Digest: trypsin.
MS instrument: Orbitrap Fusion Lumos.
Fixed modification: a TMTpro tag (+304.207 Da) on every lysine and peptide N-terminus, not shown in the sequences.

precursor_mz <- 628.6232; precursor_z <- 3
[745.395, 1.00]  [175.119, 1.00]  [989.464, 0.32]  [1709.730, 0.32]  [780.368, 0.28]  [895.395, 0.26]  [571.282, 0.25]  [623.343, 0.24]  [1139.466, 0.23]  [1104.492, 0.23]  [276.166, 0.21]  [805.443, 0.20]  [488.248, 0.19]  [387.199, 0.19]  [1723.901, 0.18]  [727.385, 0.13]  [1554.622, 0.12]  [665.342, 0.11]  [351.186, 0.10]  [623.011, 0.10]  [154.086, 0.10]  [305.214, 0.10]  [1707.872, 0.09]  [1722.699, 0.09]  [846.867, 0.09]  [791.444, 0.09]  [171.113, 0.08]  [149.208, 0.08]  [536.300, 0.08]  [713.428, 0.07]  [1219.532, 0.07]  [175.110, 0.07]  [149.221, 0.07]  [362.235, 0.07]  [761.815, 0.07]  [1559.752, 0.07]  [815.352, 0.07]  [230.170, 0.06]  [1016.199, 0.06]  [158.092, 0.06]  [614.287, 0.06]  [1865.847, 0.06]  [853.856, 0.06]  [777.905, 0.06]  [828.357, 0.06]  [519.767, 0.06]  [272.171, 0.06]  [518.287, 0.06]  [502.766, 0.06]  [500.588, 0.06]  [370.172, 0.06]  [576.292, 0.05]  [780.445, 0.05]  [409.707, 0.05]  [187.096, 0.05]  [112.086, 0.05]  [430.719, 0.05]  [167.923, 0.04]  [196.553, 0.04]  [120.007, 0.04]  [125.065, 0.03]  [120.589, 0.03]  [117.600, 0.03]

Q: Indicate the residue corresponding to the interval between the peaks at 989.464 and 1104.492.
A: Gap: 115.028 | Match: aspartate (D) | Residue mass: 115.027

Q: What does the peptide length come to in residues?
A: The peptide has 14 residues.

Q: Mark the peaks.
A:
y6	745.395
y1	175.119
y8	989.464
b13	1709.730
b5	780.368
b6	895.395
b8	1139.466
y9	1104.492
y4	488.248
y3	387.199
y6-H2O	727.385
b4	665.342
cleaved tag	305.214
b13-NH3++	846.867
b3	536.300
b1	362.235
y13++	761.815
y1-NH3	158.092
b3-H2O	518.287
y3-NH3	370.172
immonium R-NH3	112.086
y7++	430.719

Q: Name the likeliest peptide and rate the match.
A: GSSEDDEDTRTPDR
Estimated confidence: 99%

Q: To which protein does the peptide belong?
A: LEM domain-containing protein 2 (Lemd2, Q6DVA0), residues 148 to 161.